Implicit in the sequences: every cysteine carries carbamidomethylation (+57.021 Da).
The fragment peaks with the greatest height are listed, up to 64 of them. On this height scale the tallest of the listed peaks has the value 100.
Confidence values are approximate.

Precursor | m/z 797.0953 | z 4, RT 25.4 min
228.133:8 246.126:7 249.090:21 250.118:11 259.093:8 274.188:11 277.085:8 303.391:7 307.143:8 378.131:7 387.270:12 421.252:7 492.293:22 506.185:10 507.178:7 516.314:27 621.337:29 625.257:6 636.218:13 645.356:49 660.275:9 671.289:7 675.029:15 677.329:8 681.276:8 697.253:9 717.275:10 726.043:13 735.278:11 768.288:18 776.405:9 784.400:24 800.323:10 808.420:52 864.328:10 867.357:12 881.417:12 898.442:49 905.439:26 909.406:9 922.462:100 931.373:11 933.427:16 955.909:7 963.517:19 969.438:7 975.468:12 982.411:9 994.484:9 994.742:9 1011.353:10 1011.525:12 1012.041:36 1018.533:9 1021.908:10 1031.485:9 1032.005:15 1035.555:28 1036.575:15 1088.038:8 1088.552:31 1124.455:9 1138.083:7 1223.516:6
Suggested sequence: M[Oxidation]TEEEVEM[Oxidation]LVAGHEDSNGCINYEELVR
Reliability: 99%
Alternatives: none found
Mods: oxidation on M1 and oxidation on M8
Chemical formula: C130H205N35O52S3
Monoisotopic mass: 3184.3635 Da
Cleavages seen: 16 of 26
Species: Homo sapiens
Order taken from the database: M1-T2, A11-C19, V26-R27
Ions assigned: 274.188 (y2 +VR) | 387.270 (y3 +L) | 516.314 (y4 +E) | 645.356 (y5 +E) | 808.420 (y6 +Y) | 922.462 (y7 +N) | 1035.555 (y8 +I) | 249.090 (b2 +M[Oxidation]T) | 378.131 (b3 +E) | 507.178 (b4 +E) | 636.218 (b5 +E) | 735.278 (b6 +V) | 864.328 (b7 +E) | 1011.353 (b8 +M[Oxidation]) | 1124.455 (b9 +L) | 1223.516 (b10 +V) | 905.439 (y7-NH3) | 1018.533 (y8-NH3) | 671.289 (b6-CH4SO) | 717.275 (b6-H2O) | 228.133 (int IN) | 259.093 (int EE) | 277.085 (int EM[Oxidation])

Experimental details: organism=Homo sapiens. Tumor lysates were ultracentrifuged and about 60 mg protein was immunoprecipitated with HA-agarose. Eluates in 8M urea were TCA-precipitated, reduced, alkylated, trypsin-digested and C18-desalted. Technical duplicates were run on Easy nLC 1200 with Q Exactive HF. Experimental condition: material: cell-derived xenograft tumor; extract: HA-agarose immunoprecipitate, tryptic digest. Peptides were generated by digestion with trypsin. Instrument: Q Exactive HF; fragmentation: HCD.